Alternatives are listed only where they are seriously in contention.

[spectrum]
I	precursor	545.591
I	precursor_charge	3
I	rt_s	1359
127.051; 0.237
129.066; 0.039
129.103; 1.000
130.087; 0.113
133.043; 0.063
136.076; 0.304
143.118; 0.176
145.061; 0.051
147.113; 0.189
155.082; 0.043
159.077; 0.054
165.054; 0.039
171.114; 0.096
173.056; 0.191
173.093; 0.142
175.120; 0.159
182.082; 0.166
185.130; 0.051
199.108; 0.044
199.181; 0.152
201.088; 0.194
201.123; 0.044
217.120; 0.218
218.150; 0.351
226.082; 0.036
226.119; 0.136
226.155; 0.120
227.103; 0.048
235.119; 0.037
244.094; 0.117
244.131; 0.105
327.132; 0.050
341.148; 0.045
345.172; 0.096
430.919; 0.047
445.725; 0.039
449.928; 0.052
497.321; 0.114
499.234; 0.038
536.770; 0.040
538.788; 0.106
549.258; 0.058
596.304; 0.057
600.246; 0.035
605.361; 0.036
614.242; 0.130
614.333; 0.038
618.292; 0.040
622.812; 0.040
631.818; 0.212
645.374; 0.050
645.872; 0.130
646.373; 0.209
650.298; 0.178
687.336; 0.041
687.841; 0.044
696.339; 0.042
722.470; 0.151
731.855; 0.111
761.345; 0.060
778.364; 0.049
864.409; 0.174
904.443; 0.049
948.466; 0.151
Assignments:
147.11,y1
218.15,y2
549.26,y5
650.30,y6
778.36,y7
948.47,y9
538.79,y10^2+
596.30,y11^2+
631.82,y12^2+
696.34,y13^2+
731.86,y14^2+
173.06,b2
244.09,b3
129.10,y1-H2O
130.09,y1-NH3
201.12,y2-NH3
622.81,y12-H2O^2+
687.34,y13-H2O^2+
226.08,b3-H2O
145.06,a2
687.84,y13-H2O^2+ isotope
What it could be: {"GDAEADKGIQTSEDAK": 0.99}
Mods: none
Calculated monoisotopic mass: 1633.7431 Da
Explained intensity: 43%
Cleavages seen: 11 of 15
Protein: Calreticulin (NEMVEDRAFT_v1g61368, A7RK57)
Position in protein: 28-43
Taxon: Nematostella vectensis
Stretches of unproven order: G1-D2, G8-I9, S12-D14

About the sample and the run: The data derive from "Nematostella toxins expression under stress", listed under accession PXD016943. Sample source (organism): Nematostella vectensis. The study asks how abiotic stress affects venom (toxin) production in the sea anemone Nematostella vectensis from populations along a latitudinal cline. For proteomics, female polyps from a Massachusetts and a North Carolina population were exposed to a combined stress (heat, salinity, UV) or kept at control conditions, and their proteomes were compared by label-free quantification, with control and stress samples run in pairs and technical triplicates. Recorded for this sample: material: whole polyps (3 females pooled); strain: North Carolina population; treatment: control (20 °C, normal conditions). The protein sample was treated with trypsin for digestion. Acquired on Q Exactive with HCD.